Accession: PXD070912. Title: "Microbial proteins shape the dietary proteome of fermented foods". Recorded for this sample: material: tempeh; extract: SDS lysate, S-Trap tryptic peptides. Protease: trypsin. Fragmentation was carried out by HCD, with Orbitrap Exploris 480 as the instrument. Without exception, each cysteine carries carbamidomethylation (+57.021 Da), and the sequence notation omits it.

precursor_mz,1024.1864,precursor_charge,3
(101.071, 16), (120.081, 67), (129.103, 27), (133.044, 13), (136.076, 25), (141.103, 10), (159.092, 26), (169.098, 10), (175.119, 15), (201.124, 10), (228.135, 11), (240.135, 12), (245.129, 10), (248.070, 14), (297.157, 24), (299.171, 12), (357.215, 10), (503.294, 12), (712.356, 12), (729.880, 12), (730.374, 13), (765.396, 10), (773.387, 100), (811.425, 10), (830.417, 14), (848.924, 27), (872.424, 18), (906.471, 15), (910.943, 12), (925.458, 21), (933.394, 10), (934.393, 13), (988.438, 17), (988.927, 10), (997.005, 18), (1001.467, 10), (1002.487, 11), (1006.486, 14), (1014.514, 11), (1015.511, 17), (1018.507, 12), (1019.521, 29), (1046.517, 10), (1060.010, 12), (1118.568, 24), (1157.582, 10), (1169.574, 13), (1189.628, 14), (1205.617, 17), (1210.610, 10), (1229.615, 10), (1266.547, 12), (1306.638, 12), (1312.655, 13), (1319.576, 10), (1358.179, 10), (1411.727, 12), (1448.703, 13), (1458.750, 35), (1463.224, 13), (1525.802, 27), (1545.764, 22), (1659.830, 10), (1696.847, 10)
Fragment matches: 175.119 = y1 +R, 1019.521 = y9, 1189.628 = y11 +AV, 1448.703 = y14 +DGS, 1545.764 = y15 +P, 773.387 = y15^2, 1659.830 = y16 +N, 830.417 = y16^2, 357.215 = b4, 1411.727 = b13, 1525.802 = b14 +N, 1002.487 = y9-NH3, 240.135 = b3-H2O, 1018.507 = p-NH3^3, 299.171 = internal-LNA, 712.356 = internal-PKN[Deamidated]ELE, 120.081 = immonium F
Likeliest peptide: GTVVLMPKN[Deamidated]ELEVNPDGSAVDNLNAFLGR
Conf.: about even, 45%
Not ruled out: GTVVLMPKNELEVN[Deamidated]PDGSAVDNLNAFLGR - less likely, 20%
Positional isomers that this scan does not fully resolve.
Precursor neutral mass: 3069.537 Da